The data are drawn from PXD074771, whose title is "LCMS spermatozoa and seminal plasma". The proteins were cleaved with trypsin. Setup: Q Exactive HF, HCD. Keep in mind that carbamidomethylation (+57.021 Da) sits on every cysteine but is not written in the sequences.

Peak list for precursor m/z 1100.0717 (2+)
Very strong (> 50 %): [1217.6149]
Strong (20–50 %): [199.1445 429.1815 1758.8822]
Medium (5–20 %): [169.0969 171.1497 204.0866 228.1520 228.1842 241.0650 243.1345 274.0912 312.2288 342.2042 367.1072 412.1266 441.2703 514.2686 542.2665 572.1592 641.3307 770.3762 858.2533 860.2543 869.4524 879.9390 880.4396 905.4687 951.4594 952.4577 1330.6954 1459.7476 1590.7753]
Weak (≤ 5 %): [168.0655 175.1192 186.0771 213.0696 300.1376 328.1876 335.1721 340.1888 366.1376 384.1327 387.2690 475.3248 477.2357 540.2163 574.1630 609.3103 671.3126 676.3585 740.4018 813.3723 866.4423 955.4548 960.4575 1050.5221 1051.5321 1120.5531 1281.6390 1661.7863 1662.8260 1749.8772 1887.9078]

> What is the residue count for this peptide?
The peptide has 20 residues.

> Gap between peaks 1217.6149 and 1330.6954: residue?
The match is leucine or isoleucine (L/I): gap 113.0805, residue mass 113.0841.

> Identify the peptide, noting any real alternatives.
VVLEPAMEIPSQTQSSDVIR (high, 99%)

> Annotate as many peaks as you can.
169.0969 int(PA), 171.1497 a2, 175.1192 y1, 199.1445 b2, 243.1345 int(LE), 300.1376 int(PAM), 312.2288 b3, 328.1876 int(DVI), 340.1888 int(LEP), 342.2042 int(VLE), 387.2690 y3, 429.1815 int(EPAM), 441.2703 b4, 542.2665 int(PAMEI), 609.3103 y11^2, 676.3585 y6, 740.4018 b7, 869.4524 b8, 879.9390 y16^2, 880.4396 y16^2 13C, 905.4687 y8, 1050.5221 y19^2, 1120.5531 y10, 1217.6149 y11, 1330.6954 y12, 1459.7476 y13, 1590.7753 y14, 1758.8822 y16, 1887.9078 y17

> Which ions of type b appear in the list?
b2, b3, b4, b7 and b8.

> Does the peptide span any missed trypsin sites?
Missed sites: 0.

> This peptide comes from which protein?
Transcobalamin-2 (TCN2, A0A9L0TR27), residues 524 to 543.

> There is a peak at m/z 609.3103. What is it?
m/z 609.3103 is identified as y11^2, representing the last 11 residues (PSQTQSSDVIR), charge 2+.